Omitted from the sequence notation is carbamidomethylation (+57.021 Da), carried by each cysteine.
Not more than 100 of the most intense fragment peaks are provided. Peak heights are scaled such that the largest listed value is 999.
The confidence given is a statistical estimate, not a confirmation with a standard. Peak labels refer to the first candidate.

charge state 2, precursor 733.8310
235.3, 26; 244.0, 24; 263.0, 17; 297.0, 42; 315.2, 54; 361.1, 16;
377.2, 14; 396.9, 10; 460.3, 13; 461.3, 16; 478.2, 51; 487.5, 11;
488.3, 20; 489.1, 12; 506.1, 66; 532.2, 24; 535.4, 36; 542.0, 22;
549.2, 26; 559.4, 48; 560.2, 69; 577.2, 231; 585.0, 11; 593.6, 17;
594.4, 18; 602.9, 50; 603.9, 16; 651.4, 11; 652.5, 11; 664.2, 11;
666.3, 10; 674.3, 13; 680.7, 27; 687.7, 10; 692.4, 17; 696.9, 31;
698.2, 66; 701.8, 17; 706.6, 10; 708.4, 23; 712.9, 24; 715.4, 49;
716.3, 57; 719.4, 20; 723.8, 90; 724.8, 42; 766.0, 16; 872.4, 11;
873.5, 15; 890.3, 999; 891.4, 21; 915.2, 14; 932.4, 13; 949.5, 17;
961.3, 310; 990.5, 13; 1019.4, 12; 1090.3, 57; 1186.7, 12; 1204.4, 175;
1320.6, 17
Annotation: 890.3 is y8+ | 961.3 is y9+ | 1090.3 is y10+ | 1204.4 is y11+ | 602.9 is y11++ | 506.1 is b4+ | 577.2 is b5+ | 674.3 is b6+ | 1019.4 is b9+ | 560.2 is b5-NH3+ | 478.2 is a4+ | 549.2 is a5+ | 891.4 is y8+ isotope
Top candidate: YVNEAPEESTAEK, probability 99%
Modified residues: none; Molecular formula: C62H95N15O26; Calculated mass: 1465.6573 Da; Error: -6.7 ppm; Explained intensity: 65%; Organism: Oryza sativa; Observed mass: 1465.647 Da; Order taken from the database: Y1-V2, E7-S9, T10-K13

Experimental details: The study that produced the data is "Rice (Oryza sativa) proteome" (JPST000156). Origin (species): Oryza sativa. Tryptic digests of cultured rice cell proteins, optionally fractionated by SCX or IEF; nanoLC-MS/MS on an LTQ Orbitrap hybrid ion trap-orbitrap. Sample details: material: undifferentiated cultured cells; extract: tryptic digest; fraction: IEF fraction 1. The peptides come from proteins digested with trypsin. The instrument was LTQ Orbitrap. Fragments were measured at unit resolution, so match them within 0.5 m/z.